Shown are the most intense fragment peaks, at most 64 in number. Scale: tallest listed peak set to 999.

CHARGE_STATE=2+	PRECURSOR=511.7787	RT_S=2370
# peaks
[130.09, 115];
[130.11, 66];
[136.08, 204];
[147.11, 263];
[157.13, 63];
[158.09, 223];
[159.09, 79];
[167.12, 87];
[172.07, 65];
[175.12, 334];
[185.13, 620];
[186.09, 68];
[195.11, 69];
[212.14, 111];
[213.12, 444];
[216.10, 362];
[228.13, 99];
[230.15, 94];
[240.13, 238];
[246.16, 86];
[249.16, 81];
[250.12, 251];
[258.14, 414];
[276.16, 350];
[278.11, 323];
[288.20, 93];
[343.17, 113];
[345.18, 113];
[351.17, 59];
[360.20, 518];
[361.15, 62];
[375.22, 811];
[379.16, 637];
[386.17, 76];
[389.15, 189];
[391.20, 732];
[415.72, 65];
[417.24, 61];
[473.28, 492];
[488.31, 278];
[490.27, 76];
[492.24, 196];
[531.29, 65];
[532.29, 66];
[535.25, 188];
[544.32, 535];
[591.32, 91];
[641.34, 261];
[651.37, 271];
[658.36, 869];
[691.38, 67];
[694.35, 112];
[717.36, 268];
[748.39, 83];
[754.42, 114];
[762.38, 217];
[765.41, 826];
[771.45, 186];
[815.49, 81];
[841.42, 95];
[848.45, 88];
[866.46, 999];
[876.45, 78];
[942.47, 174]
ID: [+57.0215]-VTNYIVEK (0.80)
Peak assignments:
- 130.09: y1-NH3
- 136.08: Imm-Y
- 147.11: y1
- 230.15: a2
- 240.13: b2-H2O
- 258.14: b2
- 276.16: y2
- 361.15: int. TNY-H2O
- 375.22: y3
- 379.16: int. TNY
- 391.20: int. NYI
- 488.31: y4
- 490.27: int. NYIV
- 492.24: int. TNYI
- 535.25: b4
- 651.37: y5
- 748.39: y6-NH3
- 765.41: y6
- 848.45: y7-H2O
- 866.46: y7
- 876.45: b7

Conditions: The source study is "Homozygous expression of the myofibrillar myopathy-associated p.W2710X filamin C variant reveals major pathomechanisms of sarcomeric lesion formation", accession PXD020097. Source species: Mus musculus. Experimental condition: material: soleus muscle fiber sarcoplasm, laser-microdissected; extract: tryptic digest. The digest was prepared with trypsin. Run on Q Exactive.